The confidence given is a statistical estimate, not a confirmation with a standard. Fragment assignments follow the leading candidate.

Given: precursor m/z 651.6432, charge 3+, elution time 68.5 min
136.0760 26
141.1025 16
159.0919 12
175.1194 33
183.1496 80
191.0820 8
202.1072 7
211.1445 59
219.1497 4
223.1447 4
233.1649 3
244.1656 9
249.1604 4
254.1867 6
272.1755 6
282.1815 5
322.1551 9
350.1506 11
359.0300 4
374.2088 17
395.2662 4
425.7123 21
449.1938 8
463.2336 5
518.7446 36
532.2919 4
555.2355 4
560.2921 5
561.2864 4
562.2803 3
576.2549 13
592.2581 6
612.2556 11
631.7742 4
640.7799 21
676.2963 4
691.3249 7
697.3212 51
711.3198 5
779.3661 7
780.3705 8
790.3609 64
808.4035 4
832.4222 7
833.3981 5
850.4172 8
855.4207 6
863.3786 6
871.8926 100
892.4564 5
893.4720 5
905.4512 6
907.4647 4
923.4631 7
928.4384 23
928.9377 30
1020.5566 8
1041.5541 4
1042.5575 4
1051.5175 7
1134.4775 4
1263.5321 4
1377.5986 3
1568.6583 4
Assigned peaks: 175.1194 -> y1 +R | 850.4172 -> y6 | 425.7123 -> y6²⁺ | 518.7446 -> y8²⁺ +AD | 576.2549 -> y9²⁺ +D | 640.7799 -> y10²⁺ +E | 697.3212 -> y11²⁺ +L | 790.3609 -> y12²⁺ +W | 871.8926 -> y13²⁺ +Y | 928.4384 -> y14²⁺ +L | 211.1445 -> b2 +PL | 374.2088 -> b3 +Y | 560.2921 -> b4 +W | 833.3981 -> y6-NH3 | 1134.4775 -> y9-NH3 | 1263.5321 -> y10-NH3 | 631.7742 -> y10-H2O²⁺ | 863.3786 -> y13-NH3²⁺ | 183.1496 -> a2 | 532.2919 -> a4 | 322.1551 -> internal YW-CO | 350.1506 -> internal YW | 463.2336 -> internal LYW | 136.0760 -> Imm-Y | 159.0919 -> Imm-W | 928.9377 -> y14²⁺ M+1
Assignment: PLYWLEDADQERFDR
Certainty: 99%
Modifications: none | Molecular formula: C88H125N23O28 | Theoretical neutral mass: 1951.9064 Da | Explained intensity: 75% | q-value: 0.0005 | Species: Ectocarpus siliculosus | Neutral mass: 1951.908 Da

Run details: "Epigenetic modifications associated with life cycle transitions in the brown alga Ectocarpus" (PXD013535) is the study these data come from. The biological material was derived from Ectocarpus siliculosus. Experimental condition: strain: Ec32; material: histones from isolated nuclei; extract: acid-extracted histones, SDS-PAGE gel band, protease digest. The protease here was trypsin. The spectra come from Q Exactive HF-X, and fragmentation was by HCD.